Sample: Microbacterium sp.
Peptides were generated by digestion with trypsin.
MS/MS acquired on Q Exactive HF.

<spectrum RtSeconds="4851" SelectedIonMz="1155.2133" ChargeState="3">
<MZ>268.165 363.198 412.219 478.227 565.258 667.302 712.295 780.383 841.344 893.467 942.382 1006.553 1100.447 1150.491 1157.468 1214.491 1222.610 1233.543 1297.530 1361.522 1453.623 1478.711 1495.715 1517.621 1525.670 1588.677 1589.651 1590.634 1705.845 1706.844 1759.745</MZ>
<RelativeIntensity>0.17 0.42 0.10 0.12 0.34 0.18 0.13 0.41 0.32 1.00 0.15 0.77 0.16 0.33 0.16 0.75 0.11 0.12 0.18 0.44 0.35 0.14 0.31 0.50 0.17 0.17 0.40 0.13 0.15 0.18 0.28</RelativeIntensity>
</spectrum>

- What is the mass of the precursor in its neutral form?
  Taking the proton mass 1.00728 off the m/z and then multiplying by 3 gives 3462.618 Da.

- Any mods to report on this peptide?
  The answer is yes: oxidation on M22 and oxidation on M29.

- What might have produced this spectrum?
  - ALHTEDLLITDESGPIGLAGVM(ox)GGGTTEM(ox)SDSTR (0.99)

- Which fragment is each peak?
  363.198 -> y3, 478.227 -> y4, 565.258 -> y5, 712.295 -> y6, 841.344 -> y7, 942.382 -> y8, 1100.447 -> y10, 1157.468 -> y11, 1214.491 -> y12, 1361.522 -> y13, 1517.621 -> y15, 1588.677 -> y16, 667.302 -> b6, 780.383 -> b7, 893.467 -> b8, 1006.553 -> b9, 1222.610 -> b11, 1495.715 -> b14, 1705.845 -> b16, 1150.491 -> y12-CH4SO, 1297.530 -> y13-CH4SO, 1453.623 -> y15-CH4SO, 268.165 -> internal GPI, 1706.844 -> b16 13C

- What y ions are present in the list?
  y3, y4, y5, y6, y7, y8, y10, y11, y12, y13, y15 and y16.

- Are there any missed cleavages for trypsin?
  None present.

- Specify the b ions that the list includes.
  b6, b7, b8, b9, b11, b14 and b16.

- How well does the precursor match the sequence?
  The m/z should be 1155.2116 in theory, so the error is +1.5 ppm.